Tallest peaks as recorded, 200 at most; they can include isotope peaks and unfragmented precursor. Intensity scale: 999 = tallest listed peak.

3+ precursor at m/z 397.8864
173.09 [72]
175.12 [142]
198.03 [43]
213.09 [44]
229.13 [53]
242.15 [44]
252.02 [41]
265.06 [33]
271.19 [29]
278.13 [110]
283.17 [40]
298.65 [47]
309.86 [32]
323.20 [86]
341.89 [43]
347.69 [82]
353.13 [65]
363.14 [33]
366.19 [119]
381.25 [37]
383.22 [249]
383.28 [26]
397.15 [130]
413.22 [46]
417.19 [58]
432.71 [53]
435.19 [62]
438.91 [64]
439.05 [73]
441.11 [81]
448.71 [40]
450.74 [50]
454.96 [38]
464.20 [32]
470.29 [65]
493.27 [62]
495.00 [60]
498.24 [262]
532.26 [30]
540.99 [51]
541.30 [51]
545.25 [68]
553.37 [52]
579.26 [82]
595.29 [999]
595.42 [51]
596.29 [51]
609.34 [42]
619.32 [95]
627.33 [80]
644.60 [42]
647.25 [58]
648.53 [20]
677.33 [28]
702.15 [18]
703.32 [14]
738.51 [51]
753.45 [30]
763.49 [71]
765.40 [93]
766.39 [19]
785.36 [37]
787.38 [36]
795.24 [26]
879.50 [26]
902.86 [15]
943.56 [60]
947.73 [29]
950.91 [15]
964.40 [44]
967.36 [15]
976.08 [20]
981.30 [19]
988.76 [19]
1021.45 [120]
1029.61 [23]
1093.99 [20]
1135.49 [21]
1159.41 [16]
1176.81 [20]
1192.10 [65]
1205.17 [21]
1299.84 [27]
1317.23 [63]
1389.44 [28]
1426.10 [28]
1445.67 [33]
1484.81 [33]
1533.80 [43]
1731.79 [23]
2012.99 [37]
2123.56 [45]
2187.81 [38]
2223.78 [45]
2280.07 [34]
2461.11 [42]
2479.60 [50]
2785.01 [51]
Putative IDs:
1. EALLAVPDAHR | almost certain, 99%
Molecular formula: C52H86N16O16; Calculated monoisotopic mass: 1190.6408 Da; Error: -2.8 ppm; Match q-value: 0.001; Protein match: Phosphate transport system permease protein PstA (pstA1, Q9HML7); Residues: 383-393; Protein's organism: Halobacterium salinarum; Residues the ladder does not order: E1-L4, A9-H10
Peak labels: 595.29 y5; 498.24 y4; 383.22 y3; 175.12 y1; 366.19 y3-NH3; 765.40 y7; 347.69 y6(2+); 173.09 a2; 596.29 y5+i

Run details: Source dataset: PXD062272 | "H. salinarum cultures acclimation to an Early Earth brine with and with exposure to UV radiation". The biological source of the sample is Halobacterium salinarum NRC-1. Cell envelopes isolated by ultracentrifugation and sucrose gradient; proteins isolated by methanol/chloroform/water extraction, then reduced, alkylated, trypsin-digested and C18-desalted; reversed-phase UHPLC on ESI-Q-TOF (maXis II), positive mode, data-dependent MS/MS. Recorded for this sample: strain: NRC-1; material: cell envelope extract; extract: cell envelope proteins, tryptic digest. Enzymatic digestion was performed using trypsin. These spectra were measured on maXis.